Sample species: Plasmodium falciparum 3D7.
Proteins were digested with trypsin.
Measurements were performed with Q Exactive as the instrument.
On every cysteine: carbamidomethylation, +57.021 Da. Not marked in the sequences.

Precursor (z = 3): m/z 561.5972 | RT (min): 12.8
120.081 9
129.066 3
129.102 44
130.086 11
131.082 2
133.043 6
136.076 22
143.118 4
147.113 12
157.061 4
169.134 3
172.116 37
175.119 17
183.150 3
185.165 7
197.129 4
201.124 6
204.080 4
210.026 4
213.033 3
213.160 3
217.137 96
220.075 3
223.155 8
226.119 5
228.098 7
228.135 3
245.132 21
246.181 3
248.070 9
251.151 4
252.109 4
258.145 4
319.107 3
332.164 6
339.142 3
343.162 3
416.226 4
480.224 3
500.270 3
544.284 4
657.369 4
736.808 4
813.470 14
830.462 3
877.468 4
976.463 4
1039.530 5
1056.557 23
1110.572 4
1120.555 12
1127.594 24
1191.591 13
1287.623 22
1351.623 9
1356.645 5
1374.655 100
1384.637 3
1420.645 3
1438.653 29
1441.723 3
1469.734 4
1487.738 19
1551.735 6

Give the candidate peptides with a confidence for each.
#1 MLSCAGADRLQTGM(+15.99)R | 0.99

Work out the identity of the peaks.
175.119: y1; 480.224: y4; 877.468: y7; 1120.555: y10; 1191.591: y11; 1351.623: y12; 1438.653: y13; 1551.735: y14; 245.132: b2; 332.164: b3; 416.226: y4-CH4SO; 544.284: y5-CH4SO; 657.369: y6-CH4SO; 813.470: y7-CH4SO; 1056.557: y10-CH4SO; 1127.594: y11-CH4SO; 1287.623: y12-CH4SO; 1374.655: y13-CH4SO; 1420.645: y13-H2O; 1487.738: y14-CH4SO; 217.137: a2; 319.107: SCA internal; 133.043: imm C(cam)

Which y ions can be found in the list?
y1, y4, y7, y10, y11, y12, y13 and y14.